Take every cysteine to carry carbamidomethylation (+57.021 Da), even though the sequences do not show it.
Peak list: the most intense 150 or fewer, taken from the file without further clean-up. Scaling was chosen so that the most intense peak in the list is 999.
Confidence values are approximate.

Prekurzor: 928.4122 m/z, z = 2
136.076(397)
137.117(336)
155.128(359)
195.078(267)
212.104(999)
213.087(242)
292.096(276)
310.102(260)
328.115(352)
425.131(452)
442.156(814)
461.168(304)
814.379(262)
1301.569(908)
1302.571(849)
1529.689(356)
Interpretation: NPDDITQEEYGEFYK(+8.01)
Match confidence: 90%
Chemical formula: C76[13C]6H114N16[15N]2O31
Calculated monoisotopic mass: 1854.8039 Da
Intensity explained: 92%
Bond coverage: 6 of 14
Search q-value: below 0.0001
Measured neutral mass: 1854.810 Da
Residues whose order the peaks leave open: N1-P2, T6-E9, Y10-Y14
Peak identities: imm(Y) = 136.08; y1-H2O = 137.12; y1 = 155.13; b2-NH3 = 195.08; b2 = 212.10; int PD = 213.09; b3-NH3 = 310.10; int PDD = 328.12; b4-NH3 = 425.13; b4 = 442.16; y6 = 814.38; y10 = 1301.57; y10 iso1 = 1302.57; y12 = 1529.69

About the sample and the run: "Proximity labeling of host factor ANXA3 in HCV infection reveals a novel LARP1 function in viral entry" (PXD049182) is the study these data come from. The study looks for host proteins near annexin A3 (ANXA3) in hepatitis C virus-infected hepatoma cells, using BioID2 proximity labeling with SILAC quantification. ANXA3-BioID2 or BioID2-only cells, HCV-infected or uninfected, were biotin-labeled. Sample conditions: organism: Homo sapiens; hepatitis C virus; strain: Huh7.5; material: cell lysate streptavidin pull-down; extract: biotinylated proteins, streptavidin enrichment, in-gel trypsin digest. Proteins were digested with trypsin. For these measurements the instrument was Q Exactive and fragmentation was done by HCD.